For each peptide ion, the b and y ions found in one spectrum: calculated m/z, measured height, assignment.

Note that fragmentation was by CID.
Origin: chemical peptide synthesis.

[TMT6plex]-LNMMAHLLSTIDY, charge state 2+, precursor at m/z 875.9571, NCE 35
343.2543 | 20 "b1"
464.2407 | 370 "b6(2+)"
520.7828 | 400 "b7(2+)"
577.3248 | 679 "b8(2+)"
588.3377 | 20 "b3"
598.2719 | 20 "y5"
620.8408 | 110 "b9(2+)"
671.3646 | 50 "b10(2+)"
704.8336 | 40 "y12(2+)"
711.3560 | 30 "y6"
719.3782 | 420 "b4"
727.9067 | 30 "b11(2+)"
785.4202 | 999 "b12(2+)"
790.4153 | 240 "b5"
824.4400 | 30 "y7"
927.4742 | 150 "b6"
961.4989 | 40 "y8"
1032.5360 | 10 "y9"
1040.5582 | 170 "b7"
1153.6423 | 170 "b8"
1240.6743 | 20 "b9"
1408.6599 | 20 "y12"

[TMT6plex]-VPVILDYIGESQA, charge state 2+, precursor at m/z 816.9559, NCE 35
305.1456 | 143 "y3"
329.2386 | 274 "b1"
434.1881 | 83 "y4"
491.2096 | 274 "y5"
525.3598 | 345 "b3"
604.2937 | 190 "y6"
638.4438 | 274 "b4"
751.5280 | 333 "b5"
767.3570 | 107 "y7"
866.5549 | 393 "b6"
882.3840 | 119 "y8"
995.4680 | 119 "y9"
1029.6182 | 595 "b7"
1108.5521 | 202 "y10"
1142.7023 | 999 "b8"
1199.7238 | 143 "b9"
1304.6732 | 285 "y12"
1328.7664 | 452 "b10"
1415.7983 | 178 "b11"

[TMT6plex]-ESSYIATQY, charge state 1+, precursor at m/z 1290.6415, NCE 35
359.2128 | 10 "b1"
446.2448 | 60 "b2"
533.2769 | 190 "b3"
696.3402 | 659 "b4"
809.4243 | 999 "b5"
880.4614 | 949 "b6"
981.5090 | 559 "b7"
1109.5676 | 709 "b8"

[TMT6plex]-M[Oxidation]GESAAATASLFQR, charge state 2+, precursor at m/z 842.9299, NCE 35
303.1775 | 20 "y2"
377.2056 | 130 "b1"
434.2271 | 30 "b2"
450.2459 | 150 "y3"
518.2827 | 10 "y10(2+)"
563.3300 | 270 "y4"
650.3621 | 320 "y5"
721.3992 | 450 "y6"
792.3759 | 200 "b6"
822.4468 | 330 "y7"
863.4130 | 150 "b7"
893.4839 | 370 "y8"
964.5211 | 569 "y9"
1035.5582 | 370 "y10"
1122.5902 | 999 "y11"
1235.6139 | 80 "b11"
1251.6328 | 80 "y12"
1308.6543 | 450 "y13"
1382.6824 | 100 "b12"
1510.7410 | 120 "b13"